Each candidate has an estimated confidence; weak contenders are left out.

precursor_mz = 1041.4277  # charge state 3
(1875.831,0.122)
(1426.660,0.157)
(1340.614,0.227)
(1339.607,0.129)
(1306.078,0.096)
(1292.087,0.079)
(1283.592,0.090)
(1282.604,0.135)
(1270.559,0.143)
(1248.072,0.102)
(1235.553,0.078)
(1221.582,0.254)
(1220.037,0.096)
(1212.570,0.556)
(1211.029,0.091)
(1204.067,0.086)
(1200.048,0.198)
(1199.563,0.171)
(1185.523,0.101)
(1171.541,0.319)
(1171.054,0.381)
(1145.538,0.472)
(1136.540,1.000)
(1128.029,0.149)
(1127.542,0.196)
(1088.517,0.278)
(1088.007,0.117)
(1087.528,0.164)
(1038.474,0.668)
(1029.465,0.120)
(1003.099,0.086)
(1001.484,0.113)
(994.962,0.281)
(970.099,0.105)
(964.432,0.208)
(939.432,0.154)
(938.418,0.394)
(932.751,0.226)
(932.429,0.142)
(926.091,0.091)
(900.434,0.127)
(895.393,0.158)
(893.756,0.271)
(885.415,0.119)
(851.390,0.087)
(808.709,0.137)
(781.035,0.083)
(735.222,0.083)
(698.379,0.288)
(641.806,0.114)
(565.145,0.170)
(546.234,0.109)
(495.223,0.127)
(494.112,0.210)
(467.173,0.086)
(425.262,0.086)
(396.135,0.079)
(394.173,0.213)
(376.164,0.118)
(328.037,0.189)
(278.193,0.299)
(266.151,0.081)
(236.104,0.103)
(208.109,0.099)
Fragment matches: 278.193 y2+ +PR(+6), 425.262 y3+ +F, 698.379 y5+ +C(cam)L, 900.434 y7+ +SD, 1001.484 y8+ +T, 1088.517 y9+ +S, 1145.538 y10+ +G, 1282.604 y11+ +H, 641.806 y11++, 1339.607 y12+ +G, 1426.660 y13+ +S, 851.390 y16++ +SST, 1875.831 y18+ +SS, 938.418 y18++, 994.962 y19++ +L, 1038.474 y20++ +S, 1088.007 y21++ +V, 1136.540 y22++ +P, 1220.037 y23++ +S(ph), 1270.559 y24++ +T, 1306.078 y25++ +A, 328.037 b2+ +C(cam)S(ph), 1127.542 y10-H2O+, 1029.465 y20-H2O++, 1128.029 y22-NH3++, 1171.054 y23-H3PO4++, 1211.029 y23-H2O++, 1221.582 y24-H3PO4++, 494.112 b4-H2O+, 565.145 b5-H2O+
Peptide matches:
  C(cam)S(ph)PSATS(ph)PVSLSSSSTSGHGSTSDC(cam)LFPR(+6): high, 98%
Modified residues: carbamidomethylation on C1, phosphorylation on S2, phosphorylation on S7, carbamidomethylation on C25 and a heavy SILAC label on R29; Chemical formula: C113[13C]6H192N36O54P2S2; Monoisotopic mass: 3121.2503 Da; Matched intensity: 58%; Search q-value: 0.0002; Source protein: Insulin receptor substrate 1 (IRS1, P35568); Neutral mass: 3121.261 Da; Residues whose order the peaks leave open: C1-S2, P3-S4, S14-T16, S23-D24, C25-L26, P28-R29

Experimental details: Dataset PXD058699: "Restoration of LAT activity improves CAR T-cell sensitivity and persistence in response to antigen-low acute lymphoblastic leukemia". Sample: Homo sapiens. Recorded for this sample: strain: Jurkat (CD22BBz CAR clone) co-incubated with NALM6; material: cells; time: 15 min co-incubation; extract: phosphopeptides (TiO2 and Fe-NTA enrichment); fraction: high pH fraction 11. Proteolytic enzyme: trypsin. Fragmentation: HCD; instrument: Q Exactive HF-X.